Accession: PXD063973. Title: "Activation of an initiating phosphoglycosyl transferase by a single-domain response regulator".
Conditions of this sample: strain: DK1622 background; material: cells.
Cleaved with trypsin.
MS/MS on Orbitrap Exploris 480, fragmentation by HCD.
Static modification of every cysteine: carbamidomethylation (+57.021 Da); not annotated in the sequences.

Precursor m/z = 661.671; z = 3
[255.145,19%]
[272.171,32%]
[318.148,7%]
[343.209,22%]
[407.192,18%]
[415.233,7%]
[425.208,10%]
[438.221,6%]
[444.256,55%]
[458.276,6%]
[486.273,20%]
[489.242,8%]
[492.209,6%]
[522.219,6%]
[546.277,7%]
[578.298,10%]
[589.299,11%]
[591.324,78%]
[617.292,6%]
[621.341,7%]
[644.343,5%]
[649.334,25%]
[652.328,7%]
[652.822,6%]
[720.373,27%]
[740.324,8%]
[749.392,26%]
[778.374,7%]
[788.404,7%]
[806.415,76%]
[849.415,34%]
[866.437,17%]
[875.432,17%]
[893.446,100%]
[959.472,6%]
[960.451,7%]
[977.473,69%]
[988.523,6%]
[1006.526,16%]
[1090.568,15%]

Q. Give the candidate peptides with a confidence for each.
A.
#1 APFGLYAEQLSGSAFTAPR 0.99

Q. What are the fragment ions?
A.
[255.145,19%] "y2-NH3"
[272.171,32%] "y2"
[318.148,7%] "?"
[343.209,22%] "y3"
[407.192,18%] "internal SAFT"
[415.233,7%] "internal PFGL"
[425.208,10%] "?"
[438.221,6%] "y9-H2O(2+)"
[444.256,55%] "y4"
[458.276,6%] "a5"
[486.273,20%] "b5"
[489.242,8%] "?"
[492.209,6%] "internal YAEQ"
[522.219,6%] "?"
[546.277,7%] "?"
[578.298,10%] "internal PFGLY"
[589.299,11%] "?"
[591.324,78%] "y5"
[617.292,6%] "?"
[621.341,7%] "a6"
[644.343,5%] "?"
[649.334,25%] "b6"
[652.328,7%] "?"
[652.822,6%] "?"
[720.373,27%] "b7"
[740.324,8%] "?"
[749.392,26%] "y7"
[778.374,7%] "?"
[788.404,7%] "y8-H2O"
[806.415,76%] "y8"
[849.415,34%] "b8"
[866.437,17%] "?"
[875.432,17%] "y9-H2O"
[893.446,100%] "y9"
[959.472,6%] "?"
[960.451,7%] "b9-NH3"
[977.473,69%] "b9"
[988.523,6%] "y10-H2O"
[1006.526,16%] "y10"
[1090.568,15%] "?"

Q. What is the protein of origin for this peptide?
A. Homogentisate 1,2-dioxygenase (hmgA, Q1D8L9), residues 41 to 59.